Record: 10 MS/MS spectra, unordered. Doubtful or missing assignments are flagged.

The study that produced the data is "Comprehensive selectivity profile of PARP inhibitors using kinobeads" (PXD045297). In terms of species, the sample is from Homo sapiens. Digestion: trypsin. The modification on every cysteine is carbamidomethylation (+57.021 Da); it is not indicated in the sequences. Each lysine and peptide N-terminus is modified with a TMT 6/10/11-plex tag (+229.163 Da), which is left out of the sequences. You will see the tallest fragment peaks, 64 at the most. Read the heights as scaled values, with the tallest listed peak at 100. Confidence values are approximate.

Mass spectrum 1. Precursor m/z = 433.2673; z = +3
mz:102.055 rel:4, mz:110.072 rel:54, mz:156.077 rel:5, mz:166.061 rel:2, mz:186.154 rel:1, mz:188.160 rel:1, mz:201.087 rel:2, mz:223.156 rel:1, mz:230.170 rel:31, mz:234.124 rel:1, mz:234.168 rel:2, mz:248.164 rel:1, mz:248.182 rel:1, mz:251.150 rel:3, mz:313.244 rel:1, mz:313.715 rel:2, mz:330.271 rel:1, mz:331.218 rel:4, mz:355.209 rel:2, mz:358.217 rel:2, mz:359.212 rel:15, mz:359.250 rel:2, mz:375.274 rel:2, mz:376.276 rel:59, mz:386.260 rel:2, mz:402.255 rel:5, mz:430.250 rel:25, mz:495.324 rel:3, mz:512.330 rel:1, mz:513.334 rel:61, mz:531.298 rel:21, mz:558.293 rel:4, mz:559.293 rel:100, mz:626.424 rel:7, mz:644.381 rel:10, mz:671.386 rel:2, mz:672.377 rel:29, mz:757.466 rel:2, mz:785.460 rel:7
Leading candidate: EAEILHK
Confidence: 99%
Other contenders: none
Mass error: -0.5 ppm; Taxon: Homo sapiens
Ion assignments:
mz:102.055 rel:4 assignment:Imm-E, mz:110.072 rel:54 assignment:Imm-H, mz:156.077 rel:5 assignment:unassigned, mz:166.061 rel:2 assignment:unassigned, mz:186.154 rel:1 assignment:unassigned, mz:188.160 rel:1 assignment:unassigned, mz:201.087 rel:2 assignment:internal AE, mz:223.156 rel:1 assignment:internal LH-CO, mz:230.170 rel:31 assignment:cleaved tag, mz:234.124 rel:1 assignment:unassigned, mz:234.168 rel:2 assignment:unassigned, mz:248.164 rel:1 assignment:unassigned, mz:248.182 rel:1 assignment:unassigned, mz:251.150 rel:3 assignment:internal LH, mz:313.244 rel:1 assignment:unassigned, mz:313.715 rel:2 assignment:y_3++, mz:330.271 rel:1 assignment:unassigned, mz:331.218 rel:4 assignment:a_1, mz:355.209 rel:2 assignment:unassigned, mz:358.217 rel:2 assignment:unassigned, mz:359.212 rel:15 assignment:b_1, mz:359.250 rel:2 assignment:y_1-NH3, mz:375.274 rel:2 assignment:unassigned, mz:376.276 rel:59 assignment:y_1, mz:386.260 rel:2 assignment:unassigned, mz:402.255 rel:5 assignment:a_2, mz:430.250 rel:25 assignment:b_2, mz:495.324 rel:3 assignment:y_2-H2O, mz:512.330 rel:1 assignment:unassigned, mz:513.334 rel:61 assignment:y_2, mz:531.298 rel:21 assignment:a_3, mz:558.293 rel:4 assignment:unassigned, mz:559.293 rel:100 assignment:b_3, mz:626.424 rel:7 assignment:y_3, mz:644.381 rel:10 assignment:a_4, mz:671.386 rel:2 assignment:unassigned, mz:672.377 rel:29 assignment:b_4, mz:757.466 rel:2 assignment:a_5, mz:785.460 rel:7 assignment:b_5

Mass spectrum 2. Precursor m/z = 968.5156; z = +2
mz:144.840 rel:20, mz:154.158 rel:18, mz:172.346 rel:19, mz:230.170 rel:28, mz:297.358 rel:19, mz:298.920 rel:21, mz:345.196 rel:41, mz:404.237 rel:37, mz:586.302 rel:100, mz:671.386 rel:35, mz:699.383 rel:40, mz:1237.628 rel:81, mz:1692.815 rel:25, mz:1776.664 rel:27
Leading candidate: DSPGIPPSANAHQLFR
Confidence: 60%
Other contenders: other (40%)
Ion assignments:
mz:144.840 rel:20 assignment:unassigned, mz:154.158 rel:18 assignment:unassigned, mz:172.346 rel:19 assignment:unassigned, mz:230.170 rel:28 assignment:cleaved tag, mz:297.358 rel:19 assignment:unassigned, mz:298.920 rel:21 assignment:unassigned, mz:345.196 rel:41 assignment:b_1, mz:404.237 rel:37 assignment:a_2, mz:586.302 rel:100 assignment:b_4, mz:671.386 rel:35 assignment:unassigned, mz:699.383 rel:40 assignment:b_5, mz:1237.628 rel:81 assignment:y_11, mz:1692.815 rel:25 assignment:unassigned, mz:1776.664 rel:27 assignment:unassigned

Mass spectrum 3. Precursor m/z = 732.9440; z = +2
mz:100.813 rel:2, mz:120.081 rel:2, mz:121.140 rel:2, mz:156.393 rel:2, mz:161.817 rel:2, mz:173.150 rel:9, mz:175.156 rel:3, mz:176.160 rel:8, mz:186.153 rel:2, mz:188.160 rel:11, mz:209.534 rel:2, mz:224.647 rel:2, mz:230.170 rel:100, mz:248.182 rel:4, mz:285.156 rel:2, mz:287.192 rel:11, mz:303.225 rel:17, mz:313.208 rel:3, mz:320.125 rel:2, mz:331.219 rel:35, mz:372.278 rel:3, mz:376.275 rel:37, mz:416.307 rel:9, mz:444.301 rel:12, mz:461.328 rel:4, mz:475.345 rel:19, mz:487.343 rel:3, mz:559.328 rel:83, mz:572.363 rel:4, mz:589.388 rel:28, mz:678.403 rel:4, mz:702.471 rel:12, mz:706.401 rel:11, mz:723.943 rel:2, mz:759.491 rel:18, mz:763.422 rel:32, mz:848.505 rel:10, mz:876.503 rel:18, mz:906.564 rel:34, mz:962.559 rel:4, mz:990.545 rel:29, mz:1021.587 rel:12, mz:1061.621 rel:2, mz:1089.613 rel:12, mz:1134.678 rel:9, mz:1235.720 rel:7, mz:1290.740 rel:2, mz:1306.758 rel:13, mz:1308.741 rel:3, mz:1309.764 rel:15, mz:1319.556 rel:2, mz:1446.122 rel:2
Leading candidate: TLDFGLNVK
Confidence: 99%
Other contenders: none
Mass error: -1.3 ppm; Taxon: Homo sapiens
Ion assignments:
mz:100.813 rel:2 assignment:unassigned, mz:120.081 rel:2 assignment:Imm-F, mz:121.140 rel:2 assignment:unassigned, mz:156.393 rel:2 assignment:unassigned, mz:161.817 rel:2 assignment:unassigned, mz:173.150 rel:9 assignment:unassigned, mz:175.156 rel:3 assignment:unassigned, mz:176.160 rel:8 assignment:unassigned, mz:186.153 rel:2 assignment:unassigned, mz:188.160 rel:11 assignment:unassigned, mz:209.534 rel:2 assignment:unassigned, mz:224.647 rel:2 assignment:unassigned, mz:230.170 rel:100 assignment:cleaved tag, mz:248.182 rel:4 assignment:unassigned, mz:285.156 rel:2 assignment:internal GLN, mz:287.192 rel:11 assignment:unassigned, mz:303.225 rel:17 assignment:a_1, mz:313.208 rel:3 assignment:unassigned, mz:320.125 rel:2 assignment:internal DFG, mz:331.219 rel:35 assignment:b_1, mz:372.278 rel:3 assignment:unassigned, mz:376.275 rel:37 assignment:y_1, mz:416.307 rel:9 assignment:a_2, mz:444.301 rel:12 assignment:b_2, mz:461.328 rel:4 assignment:unassigned, mz:475.345 rel:19 assignment:y_2, mz:487.343 rel:3 assignment:unassigned, mz:559.328 rel:83 assignment:b_3, mz:572.363 rel:4 assignment:y_3-NH3, mz:589.388 rel:28 assignment:y_3, mz:678.403 rel:4 assignment:a_4, mz:702.471 rel:12 assignment:y_4, mz:706.401 rel:11 assignment:b_4, mz:723.943 rel:2 assignment:p-H2O++, mz:759.491 rel:18 assignment:y_5, mz:763.422 rel:32 assignment:b_5, mz:848.505 rel:10 assignment:a_6, mz:876.503 rel:18 assignment:b_6, mz:906.564 rel:34 assignment:y_6, mz:962.559 rel:4 assignment:unassigned, mz:990.545 rel:29 assignment:b_7, mz:1021.587 rel:12 assignment:y_7, mz:1061.621 rel:2 assignment:a_8, mz:1089.613 rel:12 assignment:b_8, mz:1134.678 rel:9 assignment:y_8, mz:1235.720 rel:7 assignment:unassigned, mz:1290.740 rel:2 assignment:unassigned, mz:1306.758 rel:13 assignment:unassigned, mz:1308.741 rel:3 assignment:unassigned, mz:1309.764 rel:15 assignment:unassigned, mz:1319.556 rel:2 assignment:unassigned, mz:1446.122 rel:2 assignment:unassigned

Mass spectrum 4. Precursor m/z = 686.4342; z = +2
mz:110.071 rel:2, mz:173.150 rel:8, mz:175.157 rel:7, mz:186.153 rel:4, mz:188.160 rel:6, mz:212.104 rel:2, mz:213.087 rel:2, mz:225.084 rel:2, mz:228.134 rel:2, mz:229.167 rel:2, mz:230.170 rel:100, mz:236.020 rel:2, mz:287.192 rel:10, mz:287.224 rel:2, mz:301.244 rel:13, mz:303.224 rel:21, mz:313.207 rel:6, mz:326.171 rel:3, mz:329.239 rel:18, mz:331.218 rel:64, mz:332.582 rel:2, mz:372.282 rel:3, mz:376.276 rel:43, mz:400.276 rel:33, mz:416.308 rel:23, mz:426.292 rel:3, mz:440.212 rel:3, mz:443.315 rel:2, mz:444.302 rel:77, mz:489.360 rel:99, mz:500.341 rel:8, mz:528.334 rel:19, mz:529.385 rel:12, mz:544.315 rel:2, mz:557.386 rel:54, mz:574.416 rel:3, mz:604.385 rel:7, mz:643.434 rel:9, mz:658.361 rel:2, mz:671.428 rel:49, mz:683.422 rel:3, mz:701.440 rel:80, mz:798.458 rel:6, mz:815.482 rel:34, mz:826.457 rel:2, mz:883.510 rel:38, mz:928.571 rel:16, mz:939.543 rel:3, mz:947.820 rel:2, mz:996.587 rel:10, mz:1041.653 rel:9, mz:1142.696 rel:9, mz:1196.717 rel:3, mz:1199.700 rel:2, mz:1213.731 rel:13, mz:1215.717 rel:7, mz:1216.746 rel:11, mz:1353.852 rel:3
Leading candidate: TLINPDIK
Confidence: 99%
Other contenders: none
Mass error: -0.0 ppm; Taxon: Homo sapiens
Ion assignments:
mz:110.071 rel:2 assignment:unassigned, mz:173.150 rel:8 assignment:unassigned, mz:175.157 rel:7 assignment:unassigned, mz:186.153 rel:4 assignment:unassigned, mz:188.160 rel:6 assignment:unassigned, mz:212.104 rel:2 assignment:internal NP, mz:213.087 rel:2 assignment:internal PD, mz:225.084 rel:2 assignment:unassigned, mz:228.134 rel:2 assignment:internal IN, mz:229.167 rel:2 assignment:unassigned, mz:230.170 rel:100 assignment:cleaved tag, mz:236.020 rel:2 assignment:unassigned, mz:287.192 rel:10 assignment:unassigned, mz:287.224 rel:2 assignment:unassigned, mz:301.244 rel:13 assignment:unassigned, mz:303.224 rel:21 assignment:a_1, mz:313.207 rel:6 assignment:unassigned, mz:326.171 rel:3 assignment:internal PDI, mz:329.239 rel:18 assignment:unassigned, mz:331.218 rel:64 assignment:b_1, mz:332.582 rel:2 assignment:unassigned, mz:372.282 rel:3 assignment:unassigned, mz:376.276 rel:43 assignment:y_1, mz:400.276 rel:33 assignment:unassigned, mz:416.308 rel:23 assignment:a_2, mz:426.292 rel:3 assignment:b_2-H2O, mz:440.212 rel:3 assignment:internal INPD, mz:443.315 rel:2 assignment:unassigned, mz:444.302 rel:77 assignment:b_2, mz:489.360 rel:99 assignment:y_2, mz:500.341 rel:8 assignment:unassigned, mz:528.334 rel:19 assignment:unassigned, mz:529.385 rel:12 assignment:unassigned, mz:544.315 rel:2 assignment:unassigned, mz:557.386 rel:54 assignment:b_3, mz:574.416 rel:3 assignment:unassigned, mz:604.385 rel:7 assignment:y_3, mz:643.434 rel:9 assignment:a_4, mz:658.361 rel:2 assignment:unassigned, mz:671.428 rel:49 assignment:b_4, mz:683.422 rel:3 assignment:unassigned, mz:701.440 rel:80 assignment:y_4, mz:798.458 rel:6 assignment:y_5-NH3, mz:815.482 rel:34 assignment:y_5, mz:826.457 rel:2 assignment:unassigned, mz:883.510 rel:38 assignment:b_6, mz:928.571 rel:16 assignment:y_6, mz:939.543 rel:3 assignment:unassigned, mz:947.820 rel:2 assignment:unassigned, mz:996.587 rel:10 assignment:b_7, mz:1041.653 rel:9 assignment:y_7, mz:1142.696 rel:9 assignment:unassigned, mz:1196.717 rel:3 assignment:unassigned, mz:1199.700 rel:2 assignment:unassigned, mz:1213.731 rel:13 assignment:unassigned, mz:1215.717 rel:7 assignment:unassigned, mz:1216.746 rel:11 assignment:unassigned, mz:1353.852 rel:3 assignment:unassigned

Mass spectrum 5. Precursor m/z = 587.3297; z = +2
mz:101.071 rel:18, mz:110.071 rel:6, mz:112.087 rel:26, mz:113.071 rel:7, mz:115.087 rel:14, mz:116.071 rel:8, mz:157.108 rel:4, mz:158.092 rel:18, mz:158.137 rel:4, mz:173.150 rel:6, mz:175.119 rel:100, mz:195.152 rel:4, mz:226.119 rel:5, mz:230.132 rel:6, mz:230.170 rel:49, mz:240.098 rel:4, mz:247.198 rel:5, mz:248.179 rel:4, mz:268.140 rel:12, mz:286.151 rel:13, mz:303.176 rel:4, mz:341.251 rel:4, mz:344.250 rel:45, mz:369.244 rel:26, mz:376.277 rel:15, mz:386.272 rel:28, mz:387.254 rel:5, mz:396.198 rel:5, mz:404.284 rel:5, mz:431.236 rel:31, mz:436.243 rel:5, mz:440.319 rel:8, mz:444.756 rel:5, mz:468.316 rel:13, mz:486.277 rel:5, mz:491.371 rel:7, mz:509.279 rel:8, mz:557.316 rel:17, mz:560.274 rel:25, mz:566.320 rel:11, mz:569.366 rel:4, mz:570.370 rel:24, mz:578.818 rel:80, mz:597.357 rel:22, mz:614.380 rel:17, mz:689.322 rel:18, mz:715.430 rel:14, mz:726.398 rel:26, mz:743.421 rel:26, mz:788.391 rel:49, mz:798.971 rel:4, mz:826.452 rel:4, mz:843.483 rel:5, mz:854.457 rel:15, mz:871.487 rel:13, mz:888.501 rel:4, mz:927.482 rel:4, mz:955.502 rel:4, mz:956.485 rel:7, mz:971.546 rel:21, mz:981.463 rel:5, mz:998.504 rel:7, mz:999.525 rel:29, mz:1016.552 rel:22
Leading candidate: RVEEQQR
Confidence: 98%
Other contenders: none
Mass error: -1.4 ppm; Taxon: Homo sapiens
Ion assignments:
mz:101.071 rel:18 assignment:Imm-Q, mz:110.071 rel:6 assignment:unassigned, mz:112.087 rel:26 assignment:Imm-R-NH3, mz:113.071 rel:7 assignment:unassigned, mz:115.087 rel:14 assignment:unassigned, mz:116.071 rel:8 assignment:unassigned, mz:157.108 rel:4 assignment:y_1-H2O, mz:158.092 rel:18 assignment:y_1-NH3, mz:158.137 rel:4 assignment:unassigned, mz:173.150 rel:6 assignment:unassigned, mz:175.119 rel:100 assignment:y_1, mz:195.152 rel:4 assignment:unassigned, mz:226.119 rel:5 assignment:unassigned, mz:230.132 rel:6 assignment:unassigned, mz:230.170 rel:49 assignment:cleaved tag, mz:240.098 rel:4 assignment:unassigned, mz:247.198 rel:5 assignment:unassigned, mz:248.179 rel:4 assignment:unassigned, mz:268.140 rel:12 assignment:unassigned, mz:286.151 rel:13 assignment:y_2-NH3, mz:303.176 rel:4 assignment:y_2, mz:341.251 rel:4 assignment:unassigned, mz:344.250 rel:45 assignment:unassigned, mz:369.244 rel:26 assignment:unassigned, mz:376.277 rel:15 assignment:unassigned, mz:386.272 rel:28 assignment:b_1, mz:387.254 rel:5 assignment:unassigned, mz:396.198 rel:5 assignment:unassigned, mz:404.284 rel:5 assignment:unassigned, mz:431.236 rel:31 assignment:y_3, mz:436.243 rel:5 assignment:b_5++, mz:440.319 rel:8 assignment:unassigned, mz:444.756 rel:5 assignment:unassigned, mz:468.316 rel:13 assignment:b_2-NH3, mz:486.277 rel:5 assignment:unassigned, mz:491.371 rel:7 assignment:unassigned, mz:509.279 rel:8 assignment:unassigned, mz:557.316 rel:17 assignment:unassigned, mz:560.274 rel:25 assignment:y_4, mz:566.320 rel:11 assignment:unassigned, mz:569.366 rel:4 assignment:unassigned, mz:570.370 rel:24 assignment:unassigned, mz:578.818 rel:80 assignment:p-NH3++, mz:597.357 rel:22 assignment:b_3-NH3, mz:614.380 rel:17 assignment:b_3, mz:689.322 rel:18 assignment:y_5, mz:715.430 rel:14 assignment:a_4, mz:726.398 rel:26 assignment:b_4-NH3, mz:743.421 rel:26 assignment:b_4, mz:788.391 rel:49 assignment:y_6, mz:798.971 rel:4 assignment:unassigned, mz:826.452 rel:4 assignment:unassigned, mz:843.483 rel:5 assignment:a_5, mz:854.457 rel:15 assignment:b_5-NH3, mz:871.487 rel:13 assignment:b_5, mz:888.501 rel:4 assignment:unassigned, mz:927.482 rel:4 assignment:unassigned, mz:955.502 rel:4 assignment:unassigned, mz:956.485 rel:7 assignment:unassigned, mz:971.546 rel:21 assignment:a_6, mz:981.463 rel:5 assignment:unassigned, mz:998.504 rel:7 assignment:unassigned, mz:999.525 rel:29 assignment:b_6, mz:1016.552 rel:22 assignment:unassigned

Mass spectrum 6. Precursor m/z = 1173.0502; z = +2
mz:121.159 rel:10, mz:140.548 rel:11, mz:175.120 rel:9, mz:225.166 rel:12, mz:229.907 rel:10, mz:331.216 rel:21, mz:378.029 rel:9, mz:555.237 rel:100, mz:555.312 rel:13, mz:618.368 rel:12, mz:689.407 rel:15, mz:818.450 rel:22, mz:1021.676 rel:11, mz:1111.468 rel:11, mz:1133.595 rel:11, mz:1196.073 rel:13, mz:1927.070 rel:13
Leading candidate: TSSLAEAENMADLIDGYCR
Confidence: 90%
Other contenders: none
Mass error: -0.8 ppm; Taxon: Homo sapiens
Ion assignments:
mz:121.159 rel:10 assignment:unassigned, mz:140.548 rel:11 assignment:unassigned, mz:175.120 rel:9 assignment:y_1, mz:225.166 rel:12 assignment:unassigned, mz:229.907 rel:10 assignment:unassigned, mz:331.216 rel:21 assignment:b_1, mz:378.029 rel:9 assignment:unassigned, mz:555.237 rel:100 assignment:y_4, mz:555.312 rel:13 assignment:unassigned, mz:618.368 rel:12 assignment:b_4, mz:689.407 rel:15 assignment:b_5, mz:818.450 rel:22 assignment:b_6, mz:1021.676 rel:11 assignment:unassigned, mz:1111.468 rel:11 assignment:unassigned, mz:1133.595 rel:11 assignment:unassigned, mz:1196.073 rel:13 assignment:unassigned, mz:1927.070 rel:13 assignment:unassigned

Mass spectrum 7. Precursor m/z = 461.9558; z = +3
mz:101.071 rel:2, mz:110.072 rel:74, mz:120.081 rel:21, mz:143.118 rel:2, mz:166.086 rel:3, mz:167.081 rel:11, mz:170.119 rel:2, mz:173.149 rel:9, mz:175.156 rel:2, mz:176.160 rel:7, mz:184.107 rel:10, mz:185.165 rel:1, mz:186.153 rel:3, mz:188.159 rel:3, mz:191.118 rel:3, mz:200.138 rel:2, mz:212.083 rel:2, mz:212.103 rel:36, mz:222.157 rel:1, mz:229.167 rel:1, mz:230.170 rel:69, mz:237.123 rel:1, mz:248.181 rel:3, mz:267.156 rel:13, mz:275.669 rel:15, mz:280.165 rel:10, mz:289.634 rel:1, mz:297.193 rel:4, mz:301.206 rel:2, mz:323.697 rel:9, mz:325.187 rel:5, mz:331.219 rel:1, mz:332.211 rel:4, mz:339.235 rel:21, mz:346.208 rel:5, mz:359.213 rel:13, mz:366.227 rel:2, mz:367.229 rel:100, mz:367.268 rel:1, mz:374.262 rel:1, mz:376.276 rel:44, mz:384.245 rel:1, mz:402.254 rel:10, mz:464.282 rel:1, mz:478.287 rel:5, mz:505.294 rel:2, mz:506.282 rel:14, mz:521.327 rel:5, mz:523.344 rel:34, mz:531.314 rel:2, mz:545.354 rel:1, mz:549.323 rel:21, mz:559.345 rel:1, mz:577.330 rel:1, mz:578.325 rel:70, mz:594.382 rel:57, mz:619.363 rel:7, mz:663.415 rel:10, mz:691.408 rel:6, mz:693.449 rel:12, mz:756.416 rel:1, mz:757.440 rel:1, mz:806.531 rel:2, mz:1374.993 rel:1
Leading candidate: HPNIVAFK
Confidence: 99%
Other contenders: none
Mass error: +1.1 ppm; Taxon: Homo sapiens
Ion assignments:
mz:101.071 rel:2 assignment:unassigned, mz:110.072 rel:74 assignment:Imm-H, mz:120.081 rel:21 assignment:Imm-F, mz:143.118 rel:2 assignment:unassigned, mz:166.086 rel:3 assignment:unassigned, mz:167.081 rel:11 assignment:unassigned, mz:170.119 rel:2 assignment:unassigned, mz:173.149 rel:9 assignment:unassigned, mz:175.156 rel:2 assignment:unassigned, mz:176.160 rel:7 assignment:unassigned, mz:184.107 rel:10 assignment:internal PN-CO, mz:185.165 rel:1 assignment:unassigned, mz:186.153 rel:3 assignment:unassigned, mz:188.159 rel:3 assignment:unassigned, mz:191.118 rel:3 assignment:unassigned, mz:200.138 rel:2 assignment:unassigned, mz:212.083 rel:2 assignment:unassigned, mz:212.103 rel:36 assignment:internal PN, mz:222.157 rel:1 assignment:unassigned, mz:229.167 rel:1 assignment:unassigned, mz:230.170 rel:69 assignment:cleaved tag, mz:237.123 rel:1 assignment:unassigned, mz:248.181 rel:3 assignment:unassigned, mz:267.156 rel:13 assignment:unassigned, mz:275.669 rel:15 assignment:unassigned, mz:280.165 rel:10 assignment:unassigned, mz:289.634 rel:1 assignment:unassigned, mz:297.193 rel:4 assignment:unassigned, mz:301.206 rel:2 assignment:unassigned, mz:323.697 rel:9 assignment:unassigned, mz:325.187 rel:5 assignment:internal PNI, mz:331.219 rel:1 assignment:unassigned, mz:332.211 rel:4 assignment:unassigned, mz:339.235 rel:21 assignment:a_1, mz:346.208 rel:5 assignment:b_4++, mz:359.213 rel:13 assignment:unassigned, mz:366.227 rel:2 assignment:unassigned, mz:367.229 rel:100 assignment:b_1, mz:367.268 rel:1 assignment:unassigned, mz:374.262 rel:1 assignment:unassigned, mz:376.276 rel:44 assignment:y_1, mz:384.245 rel:1 assignment:unassigned, mz:402.254 rel:10 assignment:unassigned, mz:464.282 rel:1 assignment:b_2, mz:478.287 rel:5 assignment:unassigned, mz:505.294 rel:2 assignment:unassigned, mz:506.282 rel:14 assignment:unassigned, mz:521.327 rel:5 assignment:unassigned, mz:523.344 rel:34 assignment:y_2, mz:531.314 rel:2 assignment:unassigned, mz:545.354 rel:1 assignment:unassigned, mz:549.323 rel:21 assignment:unassigned, mz:559.345 rel:1 assignment:unassigned, mz:577.330 rel:1 assignment:unassigned, mz:578.325 rel:70 assignment:b_3, mz:594.382 rel:57 assignment:y_3, mz:619.363 rel:7 assignment:unassigned, mz:663.415 rel:10 assignment:a_4, mz:691.408 rel:6 assignment:b_4, mz:693.449 rel:12 assignment:y_4, mz:756.416 rel:1 assignment:unassigned, mz:757.440 rel:1 assignment:unassigned, mz:806.531 rel:2 assignment:y_5, mz:1374.993 rel:1 assignment:unassigned

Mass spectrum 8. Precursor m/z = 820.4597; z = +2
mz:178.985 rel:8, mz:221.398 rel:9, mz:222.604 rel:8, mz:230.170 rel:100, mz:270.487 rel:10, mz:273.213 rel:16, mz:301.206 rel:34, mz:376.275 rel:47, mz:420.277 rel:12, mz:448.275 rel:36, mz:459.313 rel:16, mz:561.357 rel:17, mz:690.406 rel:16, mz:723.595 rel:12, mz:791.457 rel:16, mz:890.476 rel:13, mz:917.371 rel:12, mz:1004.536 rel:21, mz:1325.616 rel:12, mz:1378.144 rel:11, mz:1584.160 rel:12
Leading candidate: AFLEEAQVM[Oxidation]K
Confidence: 99%
Other contenders: none
Mass error: -0.5 ppm; Taxon: Homo sapiens
Ion assignments:
mz:178.985 rel:8 assignment:unassigned, mz:221.398 rel:9 assignment:unassigned, mz:222.604 rel:8 assignment:unassigned, mz:230.170 rel:100 assignment:cleaved tag, mz:270.487 rel:10 assignment:unassigned, mz:273.213 rel:16 assignment:a_1, mz:301.206 rel:34 assignment:b_1, mz:376.275 rel:47 assignment:y_1, mz:420.277 rel:12 assignment:a_2, mz:448.275 rel:36 assignment:b_2, mz:459.313 rel:16 assignment:y_2-CH4SO, mz:561.357 rel:17 assignment:b_3, mz:690.406 rel:16 assignment:b_4, mz:723.595 rel:12 assignment:unassigned, mz:791.457 rel:16 assignment:unassigned, mz:890.476 rel:13 assignment:b_6, mz:917.371 rel:12 assignment:unassigned, mz:1004.536 rel:21 assignment:unassigned, mz:1325.616 rel:12 assignment:unassigned, mz:1378.144 rel:11 assignment:unassigned, mz:1584.160 rel:12 assignment:unassigned

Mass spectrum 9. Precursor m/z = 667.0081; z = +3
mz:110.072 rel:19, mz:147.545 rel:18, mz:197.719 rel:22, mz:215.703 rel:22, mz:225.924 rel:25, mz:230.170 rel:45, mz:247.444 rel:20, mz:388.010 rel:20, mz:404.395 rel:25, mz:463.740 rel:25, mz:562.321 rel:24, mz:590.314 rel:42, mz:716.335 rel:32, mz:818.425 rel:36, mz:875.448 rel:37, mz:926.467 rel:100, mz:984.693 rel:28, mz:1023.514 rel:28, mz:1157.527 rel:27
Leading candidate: LSCLDGTPPLSWHMR
Confidence: 90%
Other contenders: none
Mass error: +0.3 ppm; Taxon: Homo sapiens
Ion assignments:
mz:110.072 rel:19 assignment:Imm-H, mz:147.545 rel:18 assignment:unassigned, mz:197.719 rel:22 assignment:unassigned, mz:215.703 rel:22 assignment:unassigned, mz:225.924 rel:25 assignment:unassigned, mz:230.170 rel:45 assignment:cleaved tag, mz:247.444 rel:20 assignment:unassigned, mz:388.010 rel:20 assignment:unassigned, mz:404.395 rel:25 assignment:unassigned, mz:463.740 rel:25 assignment:y_7++, mz:562.321 rel:24 assignment:a_3, mz:590.314 rel:42 assignment:b_3, mz:716.335 rel:32 assignment:y_5, mz:818.425 rel:36 assignment:b_5, mz:875.448 rel:37 assignment:b_6, mz:926.467 rel:100 assignment:y_7, mz:984.693 rel:28 assignment:unassigned, mz:1023.514 rel:28 assignment:y_8, mz:1157.527 rel:27 assignment:unassigned

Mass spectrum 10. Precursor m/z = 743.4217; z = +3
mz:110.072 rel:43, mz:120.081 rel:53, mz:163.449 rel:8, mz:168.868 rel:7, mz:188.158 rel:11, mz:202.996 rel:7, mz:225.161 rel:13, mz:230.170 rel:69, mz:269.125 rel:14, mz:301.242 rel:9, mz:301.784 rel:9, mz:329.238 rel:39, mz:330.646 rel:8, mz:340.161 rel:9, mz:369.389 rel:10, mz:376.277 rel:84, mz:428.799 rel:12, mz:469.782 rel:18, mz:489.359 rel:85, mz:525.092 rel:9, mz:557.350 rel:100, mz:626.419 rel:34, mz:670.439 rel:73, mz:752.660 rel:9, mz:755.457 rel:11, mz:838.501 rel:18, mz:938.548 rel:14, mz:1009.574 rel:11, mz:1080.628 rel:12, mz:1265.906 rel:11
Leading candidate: VIDLPGGGAAFVM[Oxidation]EHLK
Confidence: 99%
Other contenders: none
Mass error: -0.4 ppm; Taxon: Homo sapiens
Ion assignments:
mz:110.072 rel:43 assignment:Imm-H, mz:120.081 rel:53 assignment:Imm-F, mz:163.449 rel:8 assignment:unassigned, mz:168.868 rel:7 assignment:unassigned, mz:188.158 rel:11 assignment:unassigned, mz:202.996 rel:7 assignment:unassigned, mz:225.161 rel:13 assignment:unassigned, mz:230.170 rel:69 assignment:cleaved tag, mz:269.125 rel:14 assignment:internal PGGG, mz:301.242 rel:9 assignment:a_1, mz:301.784 rel:9 assignment:unassigned, mz:329.238 rel:39 assignment:b_1, mz:330.646 rel:8 assignment:unassigned, mz:340.161 rel:9 assignment:internal PGGGA, mz:369.389 rel:10 assignment:unassigned, mz:376.277 rel:84 assignment:y_1, mz:428.799 rel:12 assignment:unassigned, mz:469.782 rel:18 assignment:unassigned, mz:489.359 rel:85 assignment:y_2, mz:525.092 rel:9 assignment:unassigned, mz:557.350 rel:100 assignment:b_3, mz:626.419 rel:34 assignment:y_3, mz:670.439 rel:73 assignment:b_4, mz:752.660 rel:9 assignment:unassigned, mz:755.457 rel:11 assignment:y_4, mz:838.501 rel:18 assignment:y_5-CH4SO, mz:938.548 rel:14 assignment:b_8, mz:1009.574 rel:11 assignment:b_9, mz:1080.628 rel:12 assignment:b_10, mz:1265.906 rel:11 assignment:unassigned